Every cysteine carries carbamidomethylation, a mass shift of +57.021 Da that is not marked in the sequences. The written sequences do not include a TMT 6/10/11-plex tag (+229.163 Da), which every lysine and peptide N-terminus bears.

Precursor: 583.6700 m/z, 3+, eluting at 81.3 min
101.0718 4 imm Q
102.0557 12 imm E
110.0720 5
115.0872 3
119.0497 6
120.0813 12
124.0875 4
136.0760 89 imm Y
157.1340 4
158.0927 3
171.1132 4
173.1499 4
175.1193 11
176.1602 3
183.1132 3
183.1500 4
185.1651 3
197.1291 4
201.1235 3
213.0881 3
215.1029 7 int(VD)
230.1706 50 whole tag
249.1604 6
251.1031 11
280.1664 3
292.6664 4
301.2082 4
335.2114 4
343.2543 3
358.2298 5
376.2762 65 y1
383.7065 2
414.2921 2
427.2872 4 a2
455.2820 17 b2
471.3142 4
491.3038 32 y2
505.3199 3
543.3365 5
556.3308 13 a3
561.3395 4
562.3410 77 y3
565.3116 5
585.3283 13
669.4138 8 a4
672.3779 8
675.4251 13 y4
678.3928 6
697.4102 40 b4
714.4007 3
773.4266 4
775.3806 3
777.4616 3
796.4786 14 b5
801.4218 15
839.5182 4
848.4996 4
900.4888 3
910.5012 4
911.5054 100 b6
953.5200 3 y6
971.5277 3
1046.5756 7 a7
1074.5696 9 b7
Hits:
  PQEIVDYIADK | high, 99%
Modifications: only the fixed ones | Molecular formula: C74[13C]8H131N15[15N]2O24 | Calculated monoisotopic mass: 1747.9762 Da | Mass error: +6.8 ppm | Intensity explained: 72% | Bond coverage: 8 of 10 | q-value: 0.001 | Organism: Mus musculus | Neutral mass: 1747.988 Da | Specificity: one end was not made by the enzyme

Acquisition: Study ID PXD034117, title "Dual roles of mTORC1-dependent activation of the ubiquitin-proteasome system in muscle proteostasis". The sample was prepared from Mus musculus. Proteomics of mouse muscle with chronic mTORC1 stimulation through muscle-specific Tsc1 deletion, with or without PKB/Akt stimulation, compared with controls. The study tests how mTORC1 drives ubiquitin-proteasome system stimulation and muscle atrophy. The sample: material: skeletal muscle. Protease used: trypsin. The instrument in this experiment was Q Exactive HF.